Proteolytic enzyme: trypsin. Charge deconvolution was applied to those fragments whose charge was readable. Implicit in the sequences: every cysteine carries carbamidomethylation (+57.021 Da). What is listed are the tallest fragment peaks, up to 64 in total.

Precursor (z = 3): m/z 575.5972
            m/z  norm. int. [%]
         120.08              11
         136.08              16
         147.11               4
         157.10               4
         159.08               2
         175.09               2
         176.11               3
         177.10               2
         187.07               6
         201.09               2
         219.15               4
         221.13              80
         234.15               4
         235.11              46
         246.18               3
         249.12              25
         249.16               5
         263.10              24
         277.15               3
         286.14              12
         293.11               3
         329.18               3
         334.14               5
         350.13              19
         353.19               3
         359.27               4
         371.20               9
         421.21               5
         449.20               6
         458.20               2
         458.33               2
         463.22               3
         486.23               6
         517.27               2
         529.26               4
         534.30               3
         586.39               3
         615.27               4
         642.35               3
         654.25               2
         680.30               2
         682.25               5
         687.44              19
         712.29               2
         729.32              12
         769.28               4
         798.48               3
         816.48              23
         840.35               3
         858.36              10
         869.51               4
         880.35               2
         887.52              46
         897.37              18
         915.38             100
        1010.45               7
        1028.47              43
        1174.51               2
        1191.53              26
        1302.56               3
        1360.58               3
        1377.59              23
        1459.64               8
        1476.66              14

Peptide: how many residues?
A total of 15 residues.

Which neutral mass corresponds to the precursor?
Computed: 1723.770 Da. Method: (m/z − 1.00728) × 3.

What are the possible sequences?
TFVGEYLGENEDHSK (99%)

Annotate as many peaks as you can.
{"immonium F": 120.08, "immonium Y": 136.08, "y1": 147.11, "int(VG)": 157.10, "int(GE-CO)": 159.08, "y3-H2O 2+": 177.10, "int(GE)": 187.07, "a2": 221.13, "y2": 234.15, "y4-NH3 2+": 235.11, "b2": 249.12, "int(YL-CO)": 249.16, "int(YL)": 277.15, "int(VGE)": 286.14, "int(EY)": 293.11, "int(GEY)": 350.13, "y3-H2O": 353.19, "y3": 371.20, "int(VGEY)": 449.20, "y4": 486.23, "y5": 615.27, "y6-NH3": 712.29, "y6": 729.32, "y7-H2O": 840.35, "y7": 858.36, "y8-H2O": 897.37, "y8": 915.38, "y9-H2O": 1010.45, "y9": 1028.47, "y10-NH3": 1174.51, "y10": 1191.53, "y11-H2O": 1302.56, "y12": 1377.59, "y13-NH3": 1459.64, "y13": 1476.66}

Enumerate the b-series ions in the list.
b2.

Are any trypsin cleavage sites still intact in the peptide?
Zero.